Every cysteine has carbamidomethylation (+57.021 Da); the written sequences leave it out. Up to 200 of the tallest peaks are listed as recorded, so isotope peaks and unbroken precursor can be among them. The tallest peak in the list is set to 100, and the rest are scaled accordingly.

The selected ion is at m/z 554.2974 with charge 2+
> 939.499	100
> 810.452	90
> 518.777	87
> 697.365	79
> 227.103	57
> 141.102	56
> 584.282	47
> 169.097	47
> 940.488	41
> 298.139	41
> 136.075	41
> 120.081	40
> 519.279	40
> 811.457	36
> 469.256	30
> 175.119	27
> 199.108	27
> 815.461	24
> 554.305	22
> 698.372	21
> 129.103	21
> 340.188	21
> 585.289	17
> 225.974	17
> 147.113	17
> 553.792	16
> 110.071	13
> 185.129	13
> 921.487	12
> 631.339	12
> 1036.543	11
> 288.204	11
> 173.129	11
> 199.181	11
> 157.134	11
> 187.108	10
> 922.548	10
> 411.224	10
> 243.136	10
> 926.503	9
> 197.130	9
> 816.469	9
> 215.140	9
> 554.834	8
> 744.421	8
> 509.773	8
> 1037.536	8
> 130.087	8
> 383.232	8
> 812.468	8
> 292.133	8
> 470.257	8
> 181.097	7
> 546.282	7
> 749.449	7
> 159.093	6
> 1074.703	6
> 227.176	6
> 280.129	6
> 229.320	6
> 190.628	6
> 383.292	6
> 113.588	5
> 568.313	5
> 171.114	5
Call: APELIDFFR
Certainty: 99%
Mods: none | Formula: C53H78N12O14 | Monoisotopic mass: 1106.5760 Da | Mass error: +3.8 ppm | Bonds covered: 7 of 8 | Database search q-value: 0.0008 | Neutral mass: 1106.580 Da | Peptide ends: one end was not made by the enzyme | Order taken from the database: none
What each peak is: 120.081 imm F, 141.102 a2, 169.097 b2, 175.119 y1, 199.108 internal PE-CO, 199.181 internal LI-CO, 215.140 internal EL-CO, 227.103 internal PE, 227.176 internal LI, 243.136 internal EL, 280.129 b3-H2O, 298.139 b3, 340.188 internal PEL, 411.224 b4, 469.256 y3, 470.257 y3 isotope, 509.773 y8-H2O++, 518.777 y8++, 519.279 y8++ isotope, 584.282 y4, 585.289 y4 isotope, 697.365 y5, 698.372 y5 isotope, 810.452 y6, 811.457 y6 isotope, 921.487 y7-H2O, 939.499 y7, 1036.543 y8

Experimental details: Derived from Scophthalmus maximus. The sample: material: liver lipid droplets; time: 48 hours post-injection; treatment: PBS injection (control). Enzyme used for proteolysis: trypsin. The peptide ions were fragmented by HCD; the mass spectrometer was Q Exactive HF.